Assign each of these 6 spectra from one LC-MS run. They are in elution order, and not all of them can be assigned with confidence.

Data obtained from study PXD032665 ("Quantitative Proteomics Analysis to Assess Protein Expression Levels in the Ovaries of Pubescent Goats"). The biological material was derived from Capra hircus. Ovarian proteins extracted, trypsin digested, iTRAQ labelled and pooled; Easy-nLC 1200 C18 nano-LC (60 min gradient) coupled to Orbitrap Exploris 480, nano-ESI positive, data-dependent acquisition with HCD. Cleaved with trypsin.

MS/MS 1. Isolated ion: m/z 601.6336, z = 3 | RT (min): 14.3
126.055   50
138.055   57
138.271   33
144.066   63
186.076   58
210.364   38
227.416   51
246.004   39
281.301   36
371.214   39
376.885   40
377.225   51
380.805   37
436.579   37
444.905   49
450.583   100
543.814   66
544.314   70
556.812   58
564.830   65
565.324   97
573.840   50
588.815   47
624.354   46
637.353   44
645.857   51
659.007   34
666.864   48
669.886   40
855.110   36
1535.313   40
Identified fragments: no ion series assigned
ID: no confident match
Neutral mass: 1801.879 Da

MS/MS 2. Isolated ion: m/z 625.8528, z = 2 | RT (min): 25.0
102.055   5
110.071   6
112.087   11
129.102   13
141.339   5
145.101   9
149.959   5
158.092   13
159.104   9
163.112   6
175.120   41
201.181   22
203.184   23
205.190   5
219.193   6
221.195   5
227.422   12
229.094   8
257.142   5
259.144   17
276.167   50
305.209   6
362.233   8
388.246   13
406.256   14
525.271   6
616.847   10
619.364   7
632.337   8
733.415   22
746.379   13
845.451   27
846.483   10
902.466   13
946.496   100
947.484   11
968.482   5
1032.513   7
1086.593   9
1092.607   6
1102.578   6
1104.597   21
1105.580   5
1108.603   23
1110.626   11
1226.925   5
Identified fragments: y1 +R at 175.120, y2 +T at 276.167, y5 +NLE at 632.337, y6 +N at 746.379, y7 +V at 845.451, b1 +(+304.21)-T at 406.256, b3 +VN at 619.364, b4 +N at 733.415, y1-NH3 at 158.092, y2-NH3 at 259.144, precursor-H2O²⁺ at 616.847, immonium E at 102.055, immonium R-NH3 at 112.087
ID: (+304.21)-TVNNLETR, 0.95
Elemental formula: C45[13C]7H91N16[15N]O18 | Theoretical neutral mass: 1249.6933 Da | Matched intensity: 37% | Neutral mass: 1249.691 Da

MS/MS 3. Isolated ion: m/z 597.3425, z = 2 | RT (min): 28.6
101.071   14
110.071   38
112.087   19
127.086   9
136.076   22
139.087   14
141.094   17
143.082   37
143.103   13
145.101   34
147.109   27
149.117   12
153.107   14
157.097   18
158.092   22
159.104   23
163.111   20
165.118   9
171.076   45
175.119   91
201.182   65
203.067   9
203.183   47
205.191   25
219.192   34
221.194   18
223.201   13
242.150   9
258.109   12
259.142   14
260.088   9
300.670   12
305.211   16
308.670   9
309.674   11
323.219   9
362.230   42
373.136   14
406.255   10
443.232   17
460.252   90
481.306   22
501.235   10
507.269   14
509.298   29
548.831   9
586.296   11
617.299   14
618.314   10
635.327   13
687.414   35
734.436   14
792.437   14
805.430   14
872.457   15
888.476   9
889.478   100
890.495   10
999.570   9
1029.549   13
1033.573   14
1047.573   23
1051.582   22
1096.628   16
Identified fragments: y1 +R at 175.119, y6 at 687.414, b2 +(+304.21)-SD at 507.269, b3 +Q at 635.327, b5 +LG at 805.430, y1-NH3 at 158.092, y2-NH3 at 259.142, immonium Q at 101.071, immonium R-NH3 at 112.087, whole tag at 305.211
ID: (+304.21)-SDQLGITR, 0.55; anything else, 0.45
Neutral mass: 1192.670 Da

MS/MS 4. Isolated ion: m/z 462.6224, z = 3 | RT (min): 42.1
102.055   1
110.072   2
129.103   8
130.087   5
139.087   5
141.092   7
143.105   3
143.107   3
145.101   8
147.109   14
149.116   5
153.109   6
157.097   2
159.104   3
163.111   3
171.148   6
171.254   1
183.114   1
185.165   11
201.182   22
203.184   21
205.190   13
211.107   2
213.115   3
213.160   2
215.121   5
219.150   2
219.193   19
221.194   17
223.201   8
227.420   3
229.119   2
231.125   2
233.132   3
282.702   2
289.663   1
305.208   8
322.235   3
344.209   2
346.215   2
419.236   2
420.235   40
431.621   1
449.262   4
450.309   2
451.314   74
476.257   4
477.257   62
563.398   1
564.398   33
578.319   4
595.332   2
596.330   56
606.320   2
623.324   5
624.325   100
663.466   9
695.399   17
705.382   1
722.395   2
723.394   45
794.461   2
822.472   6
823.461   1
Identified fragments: no ion series assigned
ID: no peptide assigned
Neutral mass: 1384.845 Da

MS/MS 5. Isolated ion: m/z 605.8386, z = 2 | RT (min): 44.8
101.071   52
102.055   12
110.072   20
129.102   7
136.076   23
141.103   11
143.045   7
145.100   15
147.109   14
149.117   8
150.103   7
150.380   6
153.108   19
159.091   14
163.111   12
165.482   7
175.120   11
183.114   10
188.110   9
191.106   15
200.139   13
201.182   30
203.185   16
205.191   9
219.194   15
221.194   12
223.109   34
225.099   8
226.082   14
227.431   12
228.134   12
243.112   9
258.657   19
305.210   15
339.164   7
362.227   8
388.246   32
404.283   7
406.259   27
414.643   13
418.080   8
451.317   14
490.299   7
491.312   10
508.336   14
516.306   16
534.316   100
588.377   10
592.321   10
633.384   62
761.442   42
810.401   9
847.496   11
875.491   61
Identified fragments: y2 +FG at 223.109, b1 +(+304.21)-T at 406.259, b2 +Q at 534.316, b3 +V at 633.384, b4 +Q at 761.442, b5 +N at 875.491, b2-H2O at 516.306, a5 at 847.496, immonium Q at 101.071, whole tag at 305.210
ID: (+304.21)-TQVQNIFG, 0.70; anything else, 0.30
Neutral mass: 1209.663 Da

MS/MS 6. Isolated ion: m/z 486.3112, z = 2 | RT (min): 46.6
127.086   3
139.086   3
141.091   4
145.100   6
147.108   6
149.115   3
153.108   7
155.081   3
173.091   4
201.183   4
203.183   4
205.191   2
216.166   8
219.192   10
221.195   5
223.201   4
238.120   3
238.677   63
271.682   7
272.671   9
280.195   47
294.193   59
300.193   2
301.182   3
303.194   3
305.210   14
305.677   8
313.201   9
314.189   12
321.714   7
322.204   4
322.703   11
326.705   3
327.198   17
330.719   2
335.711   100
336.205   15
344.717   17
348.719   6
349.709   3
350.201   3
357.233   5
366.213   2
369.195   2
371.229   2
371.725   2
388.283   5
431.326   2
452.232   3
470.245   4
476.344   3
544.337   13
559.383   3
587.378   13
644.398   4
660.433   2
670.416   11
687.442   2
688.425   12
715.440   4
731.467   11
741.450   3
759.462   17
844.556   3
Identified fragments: no ion series assigned
ID: not identified
Neutral mass: 970.608 Da